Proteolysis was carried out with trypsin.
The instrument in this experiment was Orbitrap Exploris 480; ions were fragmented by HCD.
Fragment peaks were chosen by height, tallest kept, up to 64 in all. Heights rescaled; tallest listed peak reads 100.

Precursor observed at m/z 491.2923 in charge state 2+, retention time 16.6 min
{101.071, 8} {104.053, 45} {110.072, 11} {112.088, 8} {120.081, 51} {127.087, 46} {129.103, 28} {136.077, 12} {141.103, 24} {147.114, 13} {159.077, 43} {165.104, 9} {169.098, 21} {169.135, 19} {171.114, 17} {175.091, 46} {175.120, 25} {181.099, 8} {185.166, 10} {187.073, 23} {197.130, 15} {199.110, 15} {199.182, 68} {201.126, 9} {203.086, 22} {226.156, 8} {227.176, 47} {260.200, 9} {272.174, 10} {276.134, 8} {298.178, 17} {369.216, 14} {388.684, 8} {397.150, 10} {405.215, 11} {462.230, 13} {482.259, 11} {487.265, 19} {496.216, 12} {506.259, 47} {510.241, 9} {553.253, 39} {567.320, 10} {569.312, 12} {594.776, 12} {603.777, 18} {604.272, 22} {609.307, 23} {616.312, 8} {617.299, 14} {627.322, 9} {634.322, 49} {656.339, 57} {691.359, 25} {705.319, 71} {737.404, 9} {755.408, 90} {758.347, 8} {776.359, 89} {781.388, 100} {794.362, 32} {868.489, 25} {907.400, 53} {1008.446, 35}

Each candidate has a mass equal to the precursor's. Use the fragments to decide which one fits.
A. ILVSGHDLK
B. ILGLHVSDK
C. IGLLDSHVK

A fits best. The counts of b and y ions that match are 7 for A, 4 for B and 3 for C.

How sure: very strong
Ions assigned:
755.41  y7
199.18  a2
656.34  y6
227.18  b2
129.10  y1-18
868.49  y8
147.11  y1
569.31  y5
110.07  immonium H
397.15  internal SGHD
260.20  y2
737.40  y7-18